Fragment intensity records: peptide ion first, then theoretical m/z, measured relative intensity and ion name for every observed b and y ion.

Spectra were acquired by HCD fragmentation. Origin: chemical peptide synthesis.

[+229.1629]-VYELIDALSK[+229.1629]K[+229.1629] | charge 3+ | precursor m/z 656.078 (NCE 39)
329.239	40	b1+
367.270	4	y2++
376.276	19	y1+
410.786	11	y3++
467.328	9	y4++
492.302	12	b2+
502.847	100	y5++
560.361	11	y6++
616.903	12	y7++
621.345	24	b3+
673.445	14	y8++
733.534	3	y2+
734.429	17	b4+
737.966	9	y9++
795.979	4	b10++
819.498	28	y10++
820.566	10	y3+
933.650	3	y4+
962.540	24	b6+
1004.687	3	y5+
1033.577	4	b7+
1119.714	7	y6+
1146.661	3	b8+
1232.798	2	y7+

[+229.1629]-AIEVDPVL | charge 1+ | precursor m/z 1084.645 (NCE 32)
231.170	5	y2+
301.207	45	b1+
328.223	7	y3+
414.291	31	b2+
443.250	2	y4+
543.334	77	b3+
642.402	31	b4+
757.429	100	b5+
854.482	4	b6+
953.551	3	b7+

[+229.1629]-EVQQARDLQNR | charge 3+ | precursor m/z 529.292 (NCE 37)
175.119	51	y1+
289.162	14	y2+
359.213	38	b1+
417.220	17	y3+
436.738	5	y7++
458.281	67	b2+
471.272	13	b6++
500.768	4	y8++
528.785	100	b7++
530.305	81	y4+
564.797	8	y9++
585.327	32	b8++
586.340	71	b3+
614.331	42	y10++
645.331	53	y5+
649.357	54	b9++
706.378	63	b10++
785.435	19	b5+

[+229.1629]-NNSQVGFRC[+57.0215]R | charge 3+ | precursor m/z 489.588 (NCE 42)
175.119	44	y1+
246.129	1	y3++
319.663	5	y4++
335.150	29	y2+
344.213	55	b1+
348.174	7	y5++
397.708	8	y6++
458.256	100	b2+
461.737	5	y7++
491.251	1	y3+
505.253	12	y8++
545.288	75	b3+
566.807	4	b8++
673.347	49	b4+
695.341	12	y5+
772.415	4	b5+
794.409	3	y6+
829.437	7	b6+
922.468	3	y7+